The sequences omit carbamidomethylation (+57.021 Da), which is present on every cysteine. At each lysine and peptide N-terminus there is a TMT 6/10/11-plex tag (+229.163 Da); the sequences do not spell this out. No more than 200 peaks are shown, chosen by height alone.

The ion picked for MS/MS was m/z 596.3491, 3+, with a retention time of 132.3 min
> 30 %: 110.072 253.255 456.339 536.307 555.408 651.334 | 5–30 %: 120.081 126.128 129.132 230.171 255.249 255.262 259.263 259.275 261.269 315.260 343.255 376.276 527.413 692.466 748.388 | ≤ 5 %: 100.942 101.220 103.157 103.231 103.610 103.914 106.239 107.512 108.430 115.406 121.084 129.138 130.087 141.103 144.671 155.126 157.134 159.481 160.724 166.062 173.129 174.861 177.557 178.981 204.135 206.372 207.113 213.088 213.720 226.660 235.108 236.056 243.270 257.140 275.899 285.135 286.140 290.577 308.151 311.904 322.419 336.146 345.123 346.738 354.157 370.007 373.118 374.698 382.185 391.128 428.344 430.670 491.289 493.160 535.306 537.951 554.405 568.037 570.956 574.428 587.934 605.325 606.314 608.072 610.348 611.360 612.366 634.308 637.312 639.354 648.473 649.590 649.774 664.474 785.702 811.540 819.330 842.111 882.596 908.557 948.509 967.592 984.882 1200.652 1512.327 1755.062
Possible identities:
1. IIVHFSLPN(+0.98)CK [very strong, 99%]
Molecular formula: C77[13C]8H137N17[15N]2O20S
Calculated monoisotopic mass: 1786.0217 Da
Precursor mass error: +2.1 ppm
From protein: Uncharacterized protein (MGAL_10B025067, A0A8B6BG36)
Stretches of unproven order: S6-L7
Annotation:
ion	m/z
b3	555.408
Imm-H	110.072
b2	456.339
y2	536.307
y3	651.334
y4	748.388
Imm-F	120.081
b1	343.255
cleaved tag	230.171
reporter	126.128
b4	692.466
y1	376.276
a1	315.260
reporter	129.132
a3	527.413
a4	664.474
internal HF	285.135
a2	428.344
internal FS	235.108
internal PN(+0.98)	213.088
internal HF-CO	257.140
y3-NH3	634.308
reporter	129.138
internal FS-CO	207.113
b4(2+)	346.738
b6-H2O	908.557
y6	948.509
y4(2+)	374.698
internal PN(+0.98)C	373.118
Imm-F isotope	121.084
internal HF isotope	286.140

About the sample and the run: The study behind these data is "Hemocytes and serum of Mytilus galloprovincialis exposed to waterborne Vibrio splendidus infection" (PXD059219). Sample origin: Mytilus galloprovincialis. Experimental condition: run type: fraction series; material: hemocytes; tmt mix: 5 control and 5 Vibrio splendidus infected pools; fraction: high pH fraction 8. Protease used: trypsin. Source instrument: LTQ Orbitrap Elite.